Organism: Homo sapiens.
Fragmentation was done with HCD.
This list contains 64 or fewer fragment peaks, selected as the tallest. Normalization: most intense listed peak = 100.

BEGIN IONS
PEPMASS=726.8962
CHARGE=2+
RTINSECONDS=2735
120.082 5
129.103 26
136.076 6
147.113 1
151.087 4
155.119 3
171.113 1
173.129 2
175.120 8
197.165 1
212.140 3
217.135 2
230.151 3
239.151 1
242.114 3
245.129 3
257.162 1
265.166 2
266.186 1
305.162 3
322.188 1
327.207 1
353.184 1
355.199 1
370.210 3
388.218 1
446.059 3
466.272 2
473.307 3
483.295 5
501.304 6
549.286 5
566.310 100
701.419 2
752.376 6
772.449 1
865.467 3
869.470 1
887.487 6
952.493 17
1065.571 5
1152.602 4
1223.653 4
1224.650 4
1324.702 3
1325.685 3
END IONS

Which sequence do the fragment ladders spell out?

For the precursor at m/z 726.8962 in charge state 2+, the neutral mass is 1451.778 Da.

y series, reading in from the C-terminus, initial value water plus a proton (19.018):
y1 175.120: +156.102 = R
y2 322.188: +147.068 = F
y4 566.310: +244.122 = maybe F + P, or L/I + M; order not shown
y? 752.376: +186.066 = maybe W, or A + D, or E + G; order not shown
y? 865.467: +113.091 = L/I
y? 952.493: +87.026 = S
y? 1065.571: +113.078 = L/I
y? 1152.602: +87.031 = S
y? 1223.653: +71.051 = A
y? 1324.702: +101.049 = T
From the last y ion up to MH+: 128.08 = K

Series: b; read from: N-terminus; start: a proton (1.007):
b2 230.151: +229.144 = maybe K + T; order not shown
b4 388.218: +158.067 = maybe A + S, or G + T; order not shown
b5 501.304: +113.086 = L/I
b7 701.419: +200.115 = maybe L/I + S, or T + V; order not shown
b8 772.449: +71.030 = A
b9 887.487: +115.038 = D

Together the steps give KTASLSLAD[244.122]FR, with each open stretch written as its mass. Read L as L or I.

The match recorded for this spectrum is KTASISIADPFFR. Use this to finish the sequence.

Gap 244.122 -> PF (244.121)
Peptide mass: 1451.777 Da (calculated).

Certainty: very strong, 99%
Identified fragments:
m/z 566.310: y4
m/z 952.493: y8
m/z 175.120: y1
m/z 752.376: y6
m/z 887.487: b9
m/z 501.304: b5
m/z 120.082: imm. F
m/z 1065.571: y9
m/z 483.295: b5-18
m/z 549.286: y4-17
m/z 1224.650: y11 M+1
m/z 1152.602: y10
m/z 1223.653: y11
m/z 865.467: y7
m/z 245.129: int PF
m/z 212.140: b2-18
m/z 305.162: y2-17
m/z 473.307: a5
m/z 230.151: b2
m/z 370.210: b4-18
m/z 1324.702: y12
m/z 217.135: int PF-28
m/z 701.419: b7
m/z 869.470: b9-18
m/z 322.188: y2
m/z 388.218: b4
m/z 772.449: b8